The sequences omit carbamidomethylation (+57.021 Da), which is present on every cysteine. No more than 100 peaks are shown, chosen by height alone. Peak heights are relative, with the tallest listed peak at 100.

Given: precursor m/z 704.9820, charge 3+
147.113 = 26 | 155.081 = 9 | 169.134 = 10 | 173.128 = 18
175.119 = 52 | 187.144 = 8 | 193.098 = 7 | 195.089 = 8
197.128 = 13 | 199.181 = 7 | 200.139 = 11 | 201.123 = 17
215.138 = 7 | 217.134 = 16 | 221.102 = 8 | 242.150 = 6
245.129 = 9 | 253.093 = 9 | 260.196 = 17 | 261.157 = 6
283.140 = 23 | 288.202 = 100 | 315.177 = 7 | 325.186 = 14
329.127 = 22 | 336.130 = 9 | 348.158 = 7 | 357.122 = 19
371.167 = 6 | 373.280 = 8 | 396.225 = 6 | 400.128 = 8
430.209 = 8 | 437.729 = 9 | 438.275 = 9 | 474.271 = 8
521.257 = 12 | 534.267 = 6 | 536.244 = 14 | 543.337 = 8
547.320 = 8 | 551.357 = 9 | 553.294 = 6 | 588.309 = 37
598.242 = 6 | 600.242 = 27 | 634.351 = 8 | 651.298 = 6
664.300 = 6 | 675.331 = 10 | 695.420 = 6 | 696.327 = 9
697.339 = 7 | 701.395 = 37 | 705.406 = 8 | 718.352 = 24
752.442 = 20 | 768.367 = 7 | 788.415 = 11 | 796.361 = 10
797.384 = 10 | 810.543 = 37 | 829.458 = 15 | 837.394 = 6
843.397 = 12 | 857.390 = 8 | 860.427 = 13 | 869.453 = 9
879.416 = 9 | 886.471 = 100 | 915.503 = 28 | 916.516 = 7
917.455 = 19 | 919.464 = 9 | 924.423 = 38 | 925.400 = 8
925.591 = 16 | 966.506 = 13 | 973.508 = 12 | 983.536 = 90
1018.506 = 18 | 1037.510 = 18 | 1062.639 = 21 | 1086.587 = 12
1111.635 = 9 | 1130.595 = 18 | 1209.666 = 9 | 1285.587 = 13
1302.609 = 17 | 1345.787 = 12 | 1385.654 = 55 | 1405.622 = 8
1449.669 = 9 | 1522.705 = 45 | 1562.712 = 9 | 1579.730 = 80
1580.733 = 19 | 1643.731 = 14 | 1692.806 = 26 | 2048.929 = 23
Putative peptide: CN(-17.03)VLGHM(+15.99)QQGDRPSPFDR (prob. 40%); or none of these (prob. 60%)
Measured neutral mass: 2111.924 Da
Fragment annotation: y14-CH4SO = 1579.730, y12-CH4SO = 1385.654, y1 = 175.119, y13-CH4SO = 1522.705, y6 = 718.352, a3 = 329.127, y14-CH4SO 13C = 1580.733, b3 = 357.122, y11 = 1302.609, y14 = 1643.731, y11-NH3 = 1285.587, y7(2+) = 437.729, y4 = 534.267

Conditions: This sample is of Schistosoma mansoni origin. Recorded for this sample: material: male posterior third (back end); time: adult, 45 days after mouse infection; sex: male. The protein sample was treated with trypsin for digestion.